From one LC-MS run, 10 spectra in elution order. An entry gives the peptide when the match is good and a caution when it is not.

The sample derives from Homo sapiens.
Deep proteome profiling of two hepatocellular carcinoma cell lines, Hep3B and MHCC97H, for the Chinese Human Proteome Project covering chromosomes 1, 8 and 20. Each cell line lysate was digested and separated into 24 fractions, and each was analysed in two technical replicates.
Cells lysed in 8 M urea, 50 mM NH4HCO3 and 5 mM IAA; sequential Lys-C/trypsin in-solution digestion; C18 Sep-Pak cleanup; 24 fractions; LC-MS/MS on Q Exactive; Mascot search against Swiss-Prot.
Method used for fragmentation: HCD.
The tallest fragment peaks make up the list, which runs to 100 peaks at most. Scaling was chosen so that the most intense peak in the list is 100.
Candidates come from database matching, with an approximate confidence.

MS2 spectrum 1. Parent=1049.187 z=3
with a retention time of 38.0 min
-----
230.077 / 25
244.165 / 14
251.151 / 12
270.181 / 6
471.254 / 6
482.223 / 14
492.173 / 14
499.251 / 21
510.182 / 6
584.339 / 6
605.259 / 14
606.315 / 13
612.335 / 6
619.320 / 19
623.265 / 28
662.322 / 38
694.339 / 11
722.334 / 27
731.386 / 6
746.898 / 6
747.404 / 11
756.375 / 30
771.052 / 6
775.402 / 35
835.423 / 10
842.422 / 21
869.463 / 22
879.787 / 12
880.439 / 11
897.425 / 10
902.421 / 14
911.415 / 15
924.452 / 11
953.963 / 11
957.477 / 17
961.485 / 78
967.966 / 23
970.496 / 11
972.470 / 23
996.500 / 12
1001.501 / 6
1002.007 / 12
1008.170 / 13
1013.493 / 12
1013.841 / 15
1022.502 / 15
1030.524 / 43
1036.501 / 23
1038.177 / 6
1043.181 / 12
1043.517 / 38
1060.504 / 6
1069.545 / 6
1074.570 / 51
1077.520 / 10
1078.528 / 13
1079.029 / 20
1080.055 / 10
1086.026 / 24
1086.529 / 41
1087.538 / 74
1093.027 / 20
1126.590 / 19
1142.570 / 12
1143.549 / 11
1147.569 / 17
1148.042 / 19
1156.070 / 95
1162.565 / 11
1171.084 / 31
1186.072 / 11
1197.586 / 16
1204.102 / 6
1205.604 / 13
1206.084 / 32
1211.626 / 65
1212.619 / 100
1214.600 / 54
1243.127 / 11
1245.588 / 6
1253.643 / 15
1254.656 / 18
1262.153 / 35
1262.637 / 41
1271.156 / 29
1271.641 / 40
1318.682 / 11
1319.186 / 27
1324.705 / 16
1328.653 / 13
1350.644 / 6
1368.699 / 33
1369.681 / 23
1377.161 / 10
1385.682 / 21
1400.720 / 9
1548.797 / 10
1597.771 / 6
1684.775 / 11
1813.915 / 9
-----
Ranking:
#1 SGDSYLVLHNGPEEVSHLHLWIGQQSSR	99%
Modified residues: none; Matched intensity: 59%; Cleavages seen: 15 of 27
Peak identities: LH internal 251.151, b5-H2O 492.173, b5 510.182, b6-H2O 605.259, y10^2 606.315, b6 623.265, y6 662.322, a7 694.339, b7 722.334, y12^2 731.386, y7 775.402, b8 835.423, y15-NH3^2 880.439, b17-H2O^2 902.421, b17^2 911.415, y8 961.485, b18^2 967.966, b9 972.470, y17^2 1002.007, y18^2 1030.524, b19^2 1036.501, precursor-H2O^3 1043.181, precursor-NH3^3 1043.517, y9 1074.570, y19-H2O^2 1078.528, y19-NH3^2 1079.029, b10 1086.529, y19^2 1087.538, b20^2 1093.027, b11 1143.549, y20-NH3^2 1147.569, y20^2 1156.070, b21^2 1186.072, y21-NH3^2 1204.102, y10 1211.626, y21^2 1212.619, y22-NH3^2 1253.643, y22^2 1262.153, b23-NH3^2 1262.637, y23^2 1318.682, y23^2 isotope 1319.186, y11 1324.705, y13 1548.797, b15 1597.771, b16 1684.775

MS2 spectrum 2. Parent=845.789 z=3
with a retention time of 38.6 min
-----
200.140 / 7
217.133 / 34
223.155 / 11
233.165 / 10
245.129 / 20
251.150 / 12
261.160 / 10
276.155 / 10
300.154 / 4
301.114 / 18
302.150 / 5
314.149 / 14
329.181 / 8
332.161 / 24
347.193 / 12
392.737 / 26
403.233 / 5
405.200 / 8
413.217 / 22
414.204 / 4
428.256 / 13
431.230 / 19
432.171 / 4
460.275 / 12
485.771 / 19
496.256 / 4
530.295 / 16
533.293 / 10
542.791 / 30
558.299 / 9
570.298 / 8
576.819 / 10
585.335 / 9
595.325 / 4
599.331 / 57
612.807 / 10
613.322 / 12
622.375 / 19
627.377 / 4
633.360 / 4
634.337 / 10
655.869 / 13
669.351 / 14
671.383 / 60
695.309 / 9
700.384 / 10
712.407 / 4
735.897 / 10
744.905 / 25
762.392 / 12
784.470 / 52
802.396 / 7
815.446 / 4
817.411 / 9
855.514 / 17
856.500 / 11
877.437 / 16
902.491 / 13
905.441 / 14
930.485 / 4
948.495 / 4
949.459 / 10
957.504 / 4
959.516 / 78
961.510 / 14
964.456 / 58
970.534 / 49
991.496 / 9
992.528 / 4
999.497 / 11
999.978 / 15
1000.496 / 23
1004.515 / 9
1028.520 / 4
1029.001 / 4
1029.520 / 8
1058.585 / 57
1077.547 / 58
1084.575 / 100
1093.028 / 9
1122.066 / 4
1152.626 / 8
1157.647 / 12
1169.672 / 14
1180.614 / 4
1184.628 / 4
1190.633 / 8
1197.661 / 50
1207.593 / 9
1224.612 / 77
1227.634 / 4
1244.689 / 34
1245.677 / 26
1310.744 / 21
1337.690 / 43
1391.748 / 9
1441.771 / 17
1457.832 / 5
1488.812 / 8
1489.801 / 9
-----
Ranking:
#1 RQATTIIADNIIFLSDQTKEKE as its M+1 isotope	90%
Modified residues: none; Matched intensity: 52%; Cleavages seen: 16 of 21
Peak identities: IF-CO internal 233.165, IF internal 261.160, y2 276.155, IAD internal 300.154, ADN internal 301.114, b7^2 392.737, y3 405.200, b8^2 428.256, SDQT internal 432.171, b9^2 485.771, y4 533.293, b10^2 542.791, b5 558.299, b11^2 599.331, y10^2 612.807, y5 634.337, b12^2 655.869, y11^2 669.351, b6 671.383, y6 762.392, b7 784.470, b8 855.514, y7 877.437, y8 964.456, b9 970.534, b18-H2O^2 992.528, y9 1077.547, b10 1084.575, b11 1197.661, y10-NH3 1207.593, y10 1224.612, b12 1310.744, y11 1337.690

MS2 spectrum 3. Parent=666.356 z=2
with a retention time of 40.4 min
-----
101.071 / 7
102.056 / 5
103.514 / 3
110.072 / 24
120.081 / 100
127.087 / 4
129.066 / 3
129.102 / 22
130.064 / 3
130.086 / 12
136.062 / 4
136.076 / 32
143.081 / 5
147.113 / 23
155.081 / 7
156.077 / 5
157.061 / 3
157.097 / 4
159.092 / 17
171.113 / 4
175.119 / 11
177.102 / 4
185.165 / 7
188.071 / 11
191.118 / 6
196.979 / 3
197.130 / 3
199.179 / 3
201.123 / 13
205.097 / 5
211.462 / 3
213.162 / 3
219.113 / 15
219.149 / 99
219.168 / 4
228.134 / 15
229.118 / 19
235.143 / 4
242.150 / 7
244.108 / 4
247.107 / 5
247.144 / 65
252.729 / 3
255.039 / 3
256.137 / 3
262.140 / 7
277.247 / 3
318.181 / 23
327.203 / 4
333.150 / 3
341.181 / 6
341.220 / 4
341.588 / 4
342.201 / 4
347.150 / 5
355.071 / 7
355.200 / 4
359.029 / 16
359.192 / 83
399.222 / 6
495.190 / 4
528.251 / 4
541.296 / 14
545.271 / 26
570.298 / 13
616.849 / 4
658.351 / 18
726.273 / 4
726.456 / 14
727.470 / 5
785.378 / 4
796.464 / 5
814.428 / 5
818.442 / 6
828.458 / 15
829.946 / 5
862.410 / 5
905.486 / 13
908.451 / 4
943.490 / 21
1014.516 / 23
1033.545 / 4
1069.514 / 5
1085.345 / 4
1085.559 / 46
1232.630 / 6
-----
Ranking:
#1 VFAADGILWPDK	99%
Modified residues: none; Matched intensity: 61%; Cleavages seen: 10 of 11
Peak identities: immonium F 120.081, y1-H2O 129.102, y1-NH3 130.086, AA internal 143.081, y1 147.113, immonium W 159.092, GI internal 171.113, FA-CO internal 191.118, FA internal 219.113, a2 219.149, b2 247.144, y2 262.140, b3 318.181, y3-H2O 341.181, y3 359.192, DGIL internal 399.222, y4-NH3 528.251, y4 545.271, y5 658.351, y7 828.458, y8 943.490, y9 1014.516, y10 1085.559, y11 1232.630

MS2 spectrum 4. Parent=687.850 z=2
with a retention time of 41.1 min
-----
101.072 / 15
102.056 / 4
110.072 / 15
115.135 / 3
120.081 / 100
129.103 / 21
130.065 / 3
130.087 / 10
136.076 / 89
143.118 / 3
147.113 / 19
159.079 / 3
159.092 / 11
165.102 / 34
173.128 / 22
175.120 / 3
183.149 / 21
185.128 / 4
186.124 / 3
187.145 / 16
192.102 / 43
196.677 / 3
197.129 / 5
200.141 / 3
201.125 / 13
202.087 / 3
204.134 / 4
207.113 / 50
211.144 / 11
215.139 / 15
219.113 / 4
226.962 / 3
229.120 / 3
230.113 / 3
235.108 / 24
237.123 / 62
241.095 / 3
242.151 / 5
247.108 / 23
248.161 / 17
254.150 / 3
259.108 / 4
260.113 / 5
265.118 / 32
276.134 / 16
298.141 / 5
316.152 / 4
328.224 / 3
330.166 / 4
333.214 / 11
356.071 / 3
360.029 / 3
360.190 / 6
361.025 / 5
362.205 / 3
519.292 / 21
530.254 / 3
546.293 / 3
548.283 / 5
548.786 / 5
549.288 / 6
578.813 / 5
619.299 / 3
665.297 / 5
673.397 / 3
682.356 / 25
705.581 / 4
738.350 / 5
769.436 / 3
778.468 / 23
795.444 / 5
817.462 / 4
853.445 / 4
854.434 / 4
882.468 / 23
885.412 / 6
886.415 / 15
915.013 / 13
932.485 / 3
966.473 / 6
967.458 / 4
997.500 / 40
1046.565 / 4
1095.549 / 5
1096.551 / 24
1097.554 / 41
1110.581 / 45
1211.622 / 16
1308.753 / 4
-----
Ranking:
#1 YTLDSLYWSVK	99%
Modified residues: none; Matched intensity: 40%; Cleavages seen: 9 of 10
Peak identities: y1-H2O 129.103, y1-NH3 130.087, immonium Y 136.076, y1 147.113, immonium W 159.092, a2 237.123, b2-H2O 247.108, b2 265.118, LDS-H2O internal 298.141, LDS internal 316.152, TLD internal 330.166, y3 333.214, b3-H2O 360.190, y4 519.292, y5 682.356, y6 795.444, y7 882.468, y8 997.500, y9 1110.581, y10 1211.622

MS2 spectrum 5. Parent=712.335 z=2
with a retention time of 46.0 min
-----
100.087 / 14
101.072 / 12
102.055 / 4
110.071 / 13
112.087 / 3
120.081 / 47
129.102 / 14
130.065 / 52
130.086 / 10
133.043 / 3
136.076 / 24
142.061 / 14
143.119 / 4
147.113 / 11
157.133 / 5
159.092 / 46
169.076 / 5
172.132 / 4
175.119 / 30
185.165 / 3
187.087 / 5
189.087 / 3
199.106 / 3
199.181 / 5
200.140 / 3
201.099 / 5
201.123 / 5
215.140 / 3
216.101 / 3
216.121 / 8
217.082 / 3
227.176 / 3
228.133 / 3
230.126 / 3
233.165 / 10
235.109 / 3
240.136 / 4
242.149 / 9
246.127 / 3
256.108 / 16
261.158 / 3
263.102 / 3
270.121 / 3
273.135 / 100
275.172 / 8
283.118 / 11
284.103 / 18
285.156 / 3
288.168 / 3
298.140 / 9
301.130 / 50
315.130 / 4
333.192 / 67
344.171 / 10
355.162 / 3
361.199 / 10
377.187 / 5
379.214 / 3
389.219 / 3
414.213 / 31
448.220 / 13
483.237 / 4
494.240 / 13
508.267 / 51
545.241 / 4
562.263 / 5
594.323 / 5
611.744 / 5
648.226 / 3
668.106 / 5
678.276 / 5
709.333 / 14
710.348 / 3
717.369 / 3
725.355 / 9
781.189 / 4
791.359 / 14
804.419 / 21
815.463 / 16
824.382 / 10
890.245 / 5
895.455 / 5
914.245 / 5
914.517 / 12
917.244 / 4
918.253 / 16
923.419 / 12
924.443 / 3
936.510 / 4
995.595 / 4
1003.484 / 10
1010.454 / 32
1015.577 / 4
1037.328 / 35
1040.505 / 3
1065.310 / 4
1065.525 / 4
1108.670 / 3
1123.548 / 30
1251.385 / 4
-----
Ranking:
#1 NWLSVDFNN[Deamidated]WK	99%
Modified residues: deamidation on N9; Matched intensity: 46%; Cleavages seen: 8 of 10
Peak identities: immonium F 120.081, y1-H2O 129.102, y1-NH3 130.086, y1 147.113, immonium W 159.092, LS internal 201.123, DF-CO internal 235.109, DF internal 263.102, a2 273.135, b2-H2O 283.118, b2-NH3 284.103, b2 301.130, y2 333.192, y5^2 355.162, b3 414.213, y3 448.220, b4-H2O 483.237, y4-NH3 545.241, y4 562.263, y5 709.333, y7 923.419, y8 1010.454, y9 1123.548

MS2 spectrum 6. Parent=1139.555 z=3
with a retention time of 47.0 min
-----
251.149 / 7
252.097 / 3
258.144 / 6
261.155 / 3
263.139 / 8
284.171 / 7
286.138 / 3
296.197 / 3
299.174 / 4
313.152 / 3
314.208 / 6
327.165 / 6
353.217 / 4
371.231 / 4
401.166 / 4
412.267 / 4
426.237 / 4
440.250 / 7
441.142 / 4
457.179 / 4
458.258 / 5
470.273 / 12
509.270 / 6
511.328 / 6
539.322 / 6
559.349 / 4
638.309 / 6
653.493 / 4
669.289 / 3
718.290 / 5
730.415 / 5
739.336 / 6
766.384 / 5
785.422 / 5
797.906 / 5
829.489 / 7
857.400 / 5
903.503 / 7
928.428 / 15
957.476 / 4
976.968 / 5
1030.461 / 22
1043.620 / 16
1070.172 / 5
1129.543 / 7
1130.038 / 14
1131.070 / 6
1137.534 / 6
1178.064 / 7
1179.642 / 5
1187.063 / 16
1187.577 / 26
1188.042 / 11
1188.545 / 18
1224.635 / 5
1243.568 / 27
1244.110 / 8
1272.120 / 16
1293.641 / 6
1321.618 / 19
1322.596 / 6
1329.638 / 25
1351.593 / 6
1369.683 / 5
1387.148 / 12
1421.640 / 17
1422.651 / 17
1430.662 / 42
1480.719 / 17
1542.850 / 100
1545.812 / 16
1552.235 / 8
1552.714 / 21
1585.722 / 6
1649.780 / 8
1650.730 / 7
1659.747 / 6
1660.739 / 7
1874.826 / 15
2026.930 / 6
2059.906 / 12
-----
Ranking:
#1 SLLGSVSDN[Deamidated]GIVTLWDVNSQSPYHNFDSVHK	90%
Modified residues: deamidation on N9; Matched intensity: 39%; Cleavages seen: 14 of 30
Peak identities: LGS internal 258.144, y2 284.171, N[Deamidated]GI internal 286.138, b3-H2O 296.197, QSP internal 313.152, b3 314.208, b4-H2O 353.217, b4 371.231, DN[Deamidated]GI internal 401.166, b5-H2O 440.250, b5 458.258, y4 470.273, b6-H2O 539.322, b9-NH3 857.400, y16-H2O^2 928.428, y17^2 1030.461, y19^2 1137.534, y20-H2O^2 1178.064, y20^2 1187.063, y10 1243.568, y22^2 1272.120, y23^2 1329.638, y24^2 1387.148, y25-H2O^2 1421.640, y25^2 1430.662, y28^2 1552.235, y14 1659.747, y14 isotope 1660.739, y17 2059.906

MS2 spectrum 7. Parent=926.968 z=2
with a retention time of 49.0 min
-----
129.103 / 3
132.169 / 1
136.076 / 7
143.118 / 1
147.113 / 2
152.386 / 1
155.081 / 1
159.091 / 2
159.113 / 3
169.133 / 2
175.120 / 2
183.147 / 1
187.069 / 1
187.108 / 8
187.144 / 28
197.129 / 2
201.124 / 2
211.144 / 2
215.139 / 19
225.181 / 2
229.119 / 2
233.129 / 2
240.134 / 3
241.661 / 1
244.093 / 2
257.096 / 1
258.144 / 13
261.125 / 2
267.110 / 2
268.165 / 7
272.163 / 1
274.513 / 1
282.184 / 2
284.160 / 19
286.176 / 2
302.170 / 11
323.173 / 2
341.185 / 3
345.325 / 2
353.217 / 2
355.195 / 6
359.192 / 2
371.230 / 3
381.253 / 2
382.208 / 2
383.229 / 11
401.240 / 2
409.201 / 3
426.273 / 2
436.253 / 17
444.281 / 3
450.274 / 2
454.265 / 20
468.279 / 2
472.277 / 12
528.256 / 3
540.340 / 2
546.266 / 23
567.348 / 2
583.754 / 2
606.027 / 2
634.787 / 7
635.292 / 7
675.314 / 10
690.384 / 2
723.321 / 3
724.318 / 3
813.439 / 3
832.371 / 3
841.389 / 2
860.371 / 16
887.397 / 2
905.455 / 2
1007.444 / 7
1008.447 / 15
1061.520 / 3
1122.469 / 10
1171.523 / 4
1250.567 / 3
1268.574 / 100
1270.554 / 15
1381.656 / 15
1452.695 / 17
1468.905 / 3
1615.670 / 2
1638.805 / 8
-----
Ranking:
#1 TLSVALPYFWEHFDK	99%
Modified residues: none; Matched intensity: 71%; Cleavages seen: 9 of 14
Peak identities: y1-H2O 129.103, immonium Y 136.076, y1 147.113, immonium W 159.091, SV-CO internal 159.113, LP-CO internal 183.147, SV internal 187.108, a2 187.144, b2-H2O 197.129, LS internal 201.124, LP internal 211.144, b2 215.139, PY-CO internal 233.129, SVA-H2O internal 240.134, SVA internal 258.144, PY internal 261.125, EH internal 267.110, b3-H2O 284.160, b3 302.170, LSVA internal 371.230, VALP internal 381.253, b4-H2O 383.229, b4 401.240, a5 444.281, b5-H2O 454.265, b5 472.277, y4-H2O 528.256, y4 546.266, b6-H2O 567.348, y9^2 634.787, y9^2 isotope 635.292, y5 675.314, PYFWEH internal 860.371, y8 1171.523, y9-H2O 1250.567, y9 1268.574, y10 1381.656, y11 1452.695, y13 1638.805

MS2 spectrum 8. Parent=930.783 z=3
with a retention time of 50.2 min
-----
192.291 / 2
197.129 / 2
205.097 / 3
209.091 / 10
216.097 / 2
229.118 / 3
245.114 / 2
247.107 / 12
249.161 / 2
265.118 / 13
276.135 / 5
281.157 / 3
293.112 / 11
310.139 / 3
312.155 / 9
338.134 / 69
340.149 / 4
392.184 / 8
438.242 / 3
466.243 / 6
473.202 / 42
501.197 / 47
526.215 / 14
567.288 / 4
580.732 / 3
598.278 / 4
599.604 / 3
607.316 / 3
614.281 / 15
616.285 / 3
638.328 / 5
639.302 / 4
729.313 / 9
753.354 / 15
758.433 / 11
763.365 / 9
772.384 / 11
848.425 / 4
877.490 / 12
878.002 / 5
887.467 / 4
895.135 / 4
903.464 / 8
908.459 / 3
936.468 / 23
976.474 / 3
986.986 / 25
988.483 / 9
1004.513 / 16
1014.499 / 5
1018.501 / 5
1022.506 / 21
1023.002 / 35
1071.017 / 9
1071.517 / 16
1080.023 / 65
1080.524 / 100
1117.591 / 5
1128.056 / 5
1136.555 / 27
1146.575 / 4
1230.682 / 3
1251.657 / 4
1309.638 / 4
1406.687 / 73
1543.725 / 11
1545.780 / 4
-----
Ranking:
#1 QPEYLDATGGTLHPYQMEGLNWLR as its M+1 isotope	75%
#2 Q[Deamidated]PEYLDATGGTLHPYQMEGLNWLR	15%
The 1 Da shift has two readings: isotope or deamidation.
Peak identities, taking the likeliest candidate: b2-NH3 209.091, TGG internal 216.097, LD internal 229.118, EY-CO internal 265.118, EY internal 293.112, b3-NH3 338.134, YLD internal 392.184, b4-NH3 501.197, b5-NH3 614.281, b6-NH3 729.313, y6 758.433, y12-H2O^2 763.365, y12^2 772.384, y7 887.467, y16^2 936.468, y17^2 986.986, y8 1018.501, y18^2 1022.506, y18^2 isotope 1023.002, y19-H2O^2 1071.017, y19-NH3^2 1071.517, y19^2 1080.023, y19^2 isotope 1080.524, y20-NH3^2 1128.056, y20^2 1136.555, y9 1146.575, y10 1309.638, y11 1406.687, y12 1543.725

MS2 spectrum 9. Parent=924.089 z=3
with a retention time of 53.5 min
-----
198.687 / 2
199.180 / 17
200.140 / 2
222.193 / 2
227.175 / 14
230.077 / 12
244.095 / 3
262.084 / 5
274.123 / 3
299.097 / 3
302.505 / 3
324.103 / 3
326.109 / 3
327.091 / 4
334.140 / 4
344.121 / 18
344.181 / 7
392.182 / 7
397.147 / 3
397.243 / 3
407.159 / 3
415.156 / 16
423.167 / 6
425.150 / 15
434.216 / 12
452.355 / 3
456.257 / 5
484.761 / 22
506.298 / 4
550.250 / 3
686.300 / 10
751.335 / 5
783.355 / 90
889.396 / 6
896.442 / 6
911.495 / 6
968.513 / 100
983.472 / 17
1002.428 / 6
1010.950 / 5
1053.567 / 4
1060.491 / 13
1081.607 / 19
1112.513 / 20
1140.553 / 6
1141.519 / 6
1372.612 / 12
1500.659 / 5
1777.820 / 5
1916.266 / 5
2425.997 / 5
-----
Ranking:
#1 LLTC[Carbamidomethyl]YVQ[Deamidated]DYLEC[Carbamidomethyl]VESLPHDMQR	90%
Modified residues: carbamidomethylation on C4, deamidation on Q7 and carbamidomethylation on C12; Matched intensity: 43%; Cleavages seen: 9 of 21
Peak identities: a2 199.180, b2 227.175, TC[Carbamidomethyl] internal 262.084, C[Carbamidomethyl]Y internal 324.103, y6^2 392.182, C[Carbamidomethyl]YV internal 423.167, TC[Carbamidomethyl]Y internal 425.150, y3 434.216, y5 686.300, y6 783.355, y7 896.442, y8 983.472, y16-NH3^2 1002.428, y16^2 1010.950, y9 1112.513, y12 1500.659, y19-NH3 2425.997

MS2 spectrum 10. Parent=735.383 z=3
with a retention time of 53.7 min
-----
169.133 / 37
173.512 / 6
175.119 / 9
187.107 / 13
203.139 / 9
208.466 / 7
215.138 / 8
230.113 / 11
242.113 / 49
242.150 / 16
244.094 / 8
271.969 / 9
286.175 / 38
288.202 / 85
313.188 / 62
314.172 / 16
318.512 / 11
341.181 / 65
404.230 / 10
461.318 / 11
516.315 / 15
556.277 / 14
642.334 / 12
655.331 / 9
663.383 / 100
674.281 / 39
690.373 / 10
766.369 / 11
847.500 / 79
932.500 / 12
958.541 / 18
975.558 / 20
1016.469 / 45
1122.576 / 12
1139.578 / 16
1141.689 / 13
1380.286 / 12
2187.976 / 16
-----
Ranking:
#1 SGPVPGFQEDTLQLAFIDLR as its M+1 isotope	85%
#2 SGPVPGFQ[Deamidated]EDTLQLAFIDLR	5%
The 1 Da shift has two readings: isotope or deamidation.
Modified residues: none; Matched intensity: 62%; Cleavages seen: 9 of 19
Peak identities, taking the likeliest candidate: y1 175.119, TL internal 215.138, b3 242.113, LQ internal 242.150, y2 288.202, a4 313.188, b4 341.181, y4 516.315, b7 642.334, y5 663.383, PGFQED internal 674.281, y7 847.500, y8-NH3 958.541, y8 975.558